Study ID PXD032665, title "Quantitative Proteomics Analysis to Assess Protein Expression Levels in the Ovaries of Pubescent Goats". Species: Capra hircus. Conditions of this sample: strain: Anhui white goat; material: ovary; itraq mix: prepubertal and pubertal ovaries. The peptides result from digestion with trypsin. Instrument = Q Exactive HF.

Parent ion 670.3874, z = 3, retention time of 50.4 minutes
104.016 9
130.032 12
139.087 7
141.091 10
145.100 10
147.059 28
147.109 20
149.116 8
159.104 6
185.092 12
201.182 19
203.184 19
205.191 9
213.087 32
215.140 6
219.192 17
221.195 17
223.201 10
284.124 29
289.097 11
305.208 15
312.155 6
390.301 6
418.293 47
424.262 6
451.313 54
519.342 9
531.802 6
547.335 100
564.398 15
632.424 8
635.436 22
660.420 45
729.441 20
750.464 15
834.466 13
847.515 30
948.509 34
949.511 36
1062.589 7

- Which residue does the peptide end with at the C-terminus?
  Lysine (K)

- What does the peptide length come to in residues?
  It has 12 residues.

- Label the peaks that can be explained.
  547.335 is b2+ | 451.313 is y1+ | 418.293 is b1+ | 660.420 is b3+ | 949.511 is b5+ isotope | 948.509 is b5+ | 213.087 is int. PD | 847.515 is y5+ | 284.124 is int. PDA | 635.436 is y3+ | 750.464 is y4+ | 564.398 is y2+ | 834.466 is b4+ | 185.092 is int. PD-CO | 289.097 is int. C[Propionamide]N | 519.342 is a2+ | 632.424 is a3+ | 424.262 is y5++ | 390.301 is a1+ | 215.140 is int. LT

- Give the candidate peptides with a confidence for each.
  [iTRAQ8plex]-LEIC[Propionamide]NLTPDALK[iTRAQ8plex]
Estimated probability: 90%

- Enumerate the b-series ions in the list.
  b1, b2, b3, b4 and b5.